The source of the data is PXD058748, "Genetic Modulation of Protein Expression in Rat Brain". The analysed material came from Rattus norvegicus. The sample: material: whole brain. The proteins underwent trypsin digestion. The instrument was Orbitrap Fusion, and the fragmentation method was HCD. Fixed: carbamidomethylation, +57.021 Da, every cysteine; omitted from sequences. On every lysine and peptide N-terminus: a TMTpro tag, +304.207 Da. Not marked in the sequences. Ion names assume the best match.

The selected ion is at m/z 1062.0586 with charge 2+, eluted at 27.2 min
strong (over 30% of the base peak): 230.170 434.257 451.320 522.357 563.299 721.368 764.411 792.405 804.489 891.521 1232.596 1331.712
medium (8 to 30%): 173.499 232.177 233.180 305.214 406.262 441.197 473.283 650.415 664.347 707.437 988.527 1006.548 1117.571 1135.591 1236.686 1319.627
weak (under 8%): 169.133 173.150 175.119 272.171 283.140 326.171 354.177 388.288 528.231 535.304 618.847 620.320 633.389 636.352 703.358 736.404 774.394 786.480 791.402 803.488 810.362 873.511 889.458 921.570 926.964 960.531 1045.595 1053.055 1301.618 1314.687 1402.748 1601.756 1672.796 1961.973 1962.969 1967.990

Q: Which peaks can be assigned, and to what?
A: 451.320 y1; 522.357 y2; 650.415 y3; 707.437 y4; 804.489 y5; 891.521 y6; 1006.548 y7; 1135.591 y8; 1331.712 y10; 1402.748 y11; 434.257 b1; 563.299 b2; 664.347 b3; 721.368 b4; 792.405 b5; 889.458 b6; 988.527 b7; 1117.571 b8; 1232.596 b9; 1319.627 b10; 1601.756 b13; 1672.796 b14; 633.389 y3-NH3; 873.511 y6-H2O; 1314.687 y10-NH3; 703.358 b4-H2O; 774.394 b5-H2O; 1301.618 b10-H2O; 406.262 a1; 535.304 a2; 636.352 a3; 764.411 a5; 960.531 a7; 1053.055 p-H2O++; 283.140 int. PGQ; 326.171 int. PVE; 354.177 int. PGQA; 441.197 int. PVED; 528.231 int. PVEDS; 305.214 cleaved tag

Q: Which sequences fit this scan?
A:
- EETGAPVEDSPGQAK - 0.99

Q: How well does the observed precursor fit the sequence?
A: Theory gives m/z 1062.0592; the error is then -0.6 ppm.

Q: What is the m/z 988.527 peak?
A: The peak at m/z 988.527 comes from b7, that is, the first 7 residues (EETGAPV), charge 1+.

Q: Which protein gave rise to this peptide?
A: Secretogranin-1 (Chgb, O35314), residues 102 to 116.

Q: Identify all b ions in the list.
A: b1, b2, b3, b4, b5, b6, b7, b8, b9, b10, b13 and b14.